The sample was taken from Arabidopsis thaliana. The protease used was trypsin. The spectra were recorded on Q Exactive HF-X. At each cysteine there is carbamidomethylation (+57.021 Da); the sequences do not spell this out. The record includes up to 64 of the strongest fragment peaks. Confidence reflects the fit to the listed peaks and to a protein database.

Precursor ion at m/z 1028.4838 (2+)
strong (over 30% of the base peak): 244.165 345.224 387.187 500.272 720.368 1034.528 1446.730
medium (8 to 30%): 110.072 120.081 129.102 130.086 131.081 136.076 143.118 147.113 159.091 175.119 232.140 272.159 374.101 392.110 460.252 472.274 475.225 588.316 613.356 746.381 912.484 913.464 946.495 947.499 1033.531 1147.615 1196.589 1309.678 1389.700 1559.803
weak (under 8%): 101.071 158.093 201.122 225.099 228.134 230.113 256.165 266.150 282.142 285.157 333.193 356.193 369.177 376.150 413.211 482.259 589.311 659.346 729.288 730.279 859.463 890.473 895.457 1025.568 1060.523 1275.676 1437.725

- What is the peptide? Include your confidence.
  EDM(ox)LNQLYSSISAIGNER 0.99

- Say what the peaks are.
  175.119 [y1], 475.225 [y4], 588.316 [y5], 659.346 [y6], 746.381 [y7], 859.463 [y8], 946.495 [y9], 1033.531 [y10], 1196.589 [y11], 1309.678 [y12], 1437.725 [y13], 392.110 [b3], 158.093 [y1-NH3], 374.101 [b3-H2O], 729.288 [b6-H2O], 730.279 [b6-NH3], 272.159 [internal ISA], 285.157 [internal IGN], 356.193 [internal LNQ], 101.071 [imm(Q)], 136.076 [imm(Y)]

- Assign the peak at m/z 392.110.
  You are looking at b3 at m/z 392.110, which corresponds to the first 3 residues (EDM), charge 1+.

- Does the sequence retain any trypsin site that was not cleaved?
  No, none.